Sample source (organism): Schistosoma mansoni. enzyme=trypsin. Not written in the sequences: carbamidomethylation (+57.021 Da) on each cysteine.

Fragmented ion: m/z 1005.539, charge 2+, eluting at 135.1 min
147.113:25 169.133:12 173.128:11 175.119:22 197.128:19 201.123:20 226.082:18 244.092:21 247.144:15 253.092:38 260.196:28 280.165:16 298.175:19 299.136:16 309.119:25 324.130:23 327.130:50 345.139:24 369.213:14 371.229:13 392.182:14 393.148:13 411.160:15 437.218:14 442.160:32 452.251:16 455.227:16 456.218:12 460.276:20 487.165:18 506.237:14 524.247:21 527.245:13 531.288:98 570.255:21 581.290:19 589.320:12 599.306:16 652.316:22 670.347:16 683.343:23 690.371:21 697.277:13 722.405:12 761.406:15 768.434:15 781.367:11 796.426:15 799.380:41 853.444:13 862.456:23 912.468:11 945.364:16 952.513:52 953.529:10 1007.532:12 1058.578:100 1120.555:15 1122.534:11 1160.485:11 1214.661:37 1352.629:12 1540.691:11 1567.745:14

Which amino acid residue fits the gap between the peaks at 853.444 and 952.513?
Peak-to-peak difference 99.069; matches valine (V), residue mass 99.068.

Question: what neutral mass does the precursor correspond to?
The expression (m/z − 1.00728) × 2 evaluates to 2009.063 Da.

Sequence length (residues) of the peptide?
18 residues long.

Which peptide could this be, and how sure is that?
KYYDLLGVPVTATEAEIK (99%)

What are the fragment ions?
1058.578: y10; 952.513: b8; 1214.661: y12; 442.160: internal YYD; 260.196: y2; 147.113: y1; 862.456: y8; 683.343: b5; 570.255: b4; 690.371: y6; 460.276: y4; 298.175: internal PVT; 599.306: internal PVTATE; 455.227: b3; 280.165: internal PVT-H2O; 761.406: y7; 796.426: b6; 768.434: a6; 392.182: internal YDL; 437.218: b3-H2O; 369.213: internal PVTA; 853.444: b7; 371.229: y3-H2O; 589.320: y5

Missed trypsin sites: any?
The sequence shows 1: after K1.

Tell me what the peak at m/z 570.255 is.
The ion b4 gives the peak at m/z 570.255; it corresponds to the first 4 residues (KYYD), charge 1+.

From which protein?
Putative hsp40, subfamily A, members 1,2,4 (G4V805), residues 6 to 23.